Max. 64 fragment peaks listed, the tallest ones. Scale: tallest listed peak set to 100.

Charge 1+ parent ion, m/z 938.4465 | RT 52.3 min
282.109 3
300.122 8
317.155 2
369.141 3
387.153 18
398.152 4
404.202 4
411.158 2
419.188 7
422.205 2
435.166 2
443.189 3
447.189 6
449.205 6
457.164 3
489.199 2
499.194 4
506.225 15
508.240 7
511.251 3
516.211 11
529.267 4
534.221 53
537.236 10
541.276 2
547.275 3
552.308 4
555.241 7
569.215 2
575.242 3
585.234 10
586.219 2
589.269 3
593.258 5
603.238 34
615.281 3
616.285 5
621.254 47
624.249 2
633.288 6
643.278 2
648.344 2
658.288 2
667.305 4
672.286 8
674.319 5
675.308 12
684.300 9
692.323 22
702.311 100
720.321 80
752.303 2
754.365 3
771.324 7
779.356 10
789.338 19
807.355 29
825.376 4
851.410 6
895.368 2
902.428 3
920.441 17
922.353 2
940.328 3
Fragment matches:
552.308 → y5
754.365 → y7
851.410 → y8
387.153 → b4
534.221 → b5
621.254 → b6
720.321 → b7
807.355 → b8
369.141 → b4-H2O
516.211 → b5-H2O
603.238 → b6-H2O
702.311 → b7-H2O
789.338 → b8-H2O
506.225 → a5
593.258 → a6
692.323 → a7
779.356 → a8
920.441 → precursor-H2O
282.109 → PSD-H2O internal
300.122 → PSD internal
447.189 → PSDF internal
449.205 → DFSV internal
633.288 → PSDFSV internal
Match: SPSDFSVSL (99%)
Molecular formula: C41H63N9O16 | Calculated monoisotopic mass: 937.4393 Da | Precursor mass error: -0.1 ppm | Intensity explained: 75% | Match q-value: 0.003 | Taxon: Homo sapiens | Observed mass: 937.439 Da

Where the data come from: Sample organism: Homo sapiens. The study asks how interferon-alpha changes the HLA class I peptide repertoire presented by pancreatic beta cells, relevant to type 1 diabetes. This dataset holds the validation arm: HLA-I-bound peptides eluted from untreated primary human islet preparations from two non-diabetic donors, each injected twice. No protease was used to prepare these peptides. Spectra from timsTOF SCP.